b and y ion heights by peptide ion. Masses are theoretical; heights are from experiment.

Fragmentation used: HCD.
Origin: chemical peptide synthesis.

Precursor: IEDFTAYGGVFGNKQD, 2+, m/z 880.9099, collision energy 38
{134.0448, 50} <y1>, {243.1339, 660} <b2>, {262.1034, 220} <y2>, {358.1609, 1000} <b3>, {390.1983, 460} <y3>, {504.2412, 150} <y4>, {505.2293, 40} <b4>, {561.2627, 260} <y5>, {578.2751, 10} <y11^2+>, {606.2770, 20} <b5>,
{677.3141, 10} <b6>, {708.3311, 280} <y6>, {807.3995, 30} <y7>, {864.4210, 50} <y8>, {921.4424, 150} <y9>, {1084.5059, 100} <y10>, {1155.5430, 60} <y11>, {1256.5906, 50} <y12>

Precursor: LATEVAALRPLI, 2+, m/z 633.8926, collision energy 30
{132.1019, 30} <y1>, {185.1284, 230} <b2>, {245.1860, 30} <y2>, {286.1761, 120} <b3>, {342.2387, 150} <y3>, {415.2187, 120} <b4>, {426.7869, 20} <y8^2+>, {463.2769, 10} <b9^2+>, {498.3398, 190} <y4>, {514.2871, 60} <b5>,
{568.3453, 80} <b11^2+>, {585.3243, 30} <b6>, {611.4239, 250} <y5>, {656.3614, 30} <b7>, {682.4610, 440} <y6>, {753.4981, 1000} <y7>, {852.5665, 470} <y8>, {925.5466, 160} <b9>, {981.6091, 160} <y9>, {1082.6569, 240} <y10>,
{1135.6833, 20} <b11>, {1153.6940, 90} <y11>

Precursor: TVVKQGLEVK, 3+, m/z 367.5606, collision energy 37
{147.1128, 1000} <y1>, {201.1234, 400} <b2>, {246.1812, 890} <y2>, {273.1683, 70} <y5^2+>, {375.2238, 190} <y3>, {401.2451, 120} <y7^2+>, {450.7793, 30} <y8^2+>, {488.3079, 100} <y4>, {545.3293, 500} <y5>, {613.3668, 30} <b6>,
{673.3879, 340} <y6>, {801.4828, 250} <y7>, {900.5513, 20} <y8>

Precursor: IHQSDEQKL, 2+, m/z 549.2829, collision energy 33
{132.1019, 40} <y1>, {251.1503, 1000} <b2>, {260.1969, 400} <y2>, {379.2088, 310} <b3>, {388.2554, 80} <y3>, {466.2408, 50} <b4>, {483.7356, 80} <b8^2+>, {492.7409, 990} <y8^2+>, {517.2980, 40} <y4>, {581.2678, 210} <b5>,
{632.3250, 30} <y5>, {710.3104, 280} <b6>, {719.3570, 230} <y6>, {838.3690, 320} <b7>, {847.4156, 500} <y7>, {966.4639, 20} <b8>, {984.4745, 70} <y8>

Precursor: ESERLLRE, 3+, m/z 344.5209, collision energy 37
{148.0604, 140} <y1>, {217.0819, 120} <b2>, {304.1616, 720} <y2>, {343.7190, 900} <y5^2+>, {408.2403, 360} <y6^2+>, {417.2456, 1000} <y3>, {442.7511, 40} <b7^2+>, {451.7563, 490} <y7^2+>, {530.3297, 770} <y4>

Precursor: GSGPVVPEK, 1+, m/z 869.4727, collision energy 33
{147.1128, 90} <y1>, {276.1554, 70} <y2>, {299.1350, 40} <b4>, {373.2082, 1000} <y3>, {398.2034, 270} <b5>, {472.2766, 160} <y4>, {497.2718, 190} <b6>, {594.3246, 10} <b7>, {668.3978, 30} <y6>, {723.3672, 10} <b8>,
{725.4192, 30} <y7>

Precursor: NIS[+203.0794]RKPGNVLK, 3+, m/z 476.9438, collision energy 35
{147.1128, 1000} <y1>, {228.1343, 360} <b2>, {260.1969, 560} <y2>, {359.2653, 60} <y3>, {601.3486, 40} <y9^2+>, {627.3824, 290} <y6>, {911.5785, 40} <y8>

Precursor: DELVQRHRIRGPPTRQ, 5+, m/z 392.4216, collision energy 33
{147.0764, 929} <y1>, {245.0768, 393} <b2>, {299.6690, 143} <y5^2+>, {303.1775, 286} <y2>, {360.8843, 143} <y9^3+>, {383.2159, 71} <b9^3+>, {404.2252, 679} <y3>, {406.5706, 357} <y10^3+>, {454.2567, 143} <b11^3+>, {458.6043, 250} <y11^3+>,
{462.7723, 179} <y8^2+>, {501.2780, 1000} <y4>, {534.3134, 286} <y13^3+>, {598.3307, 357} <y5>, {655.3522, 143} <y6>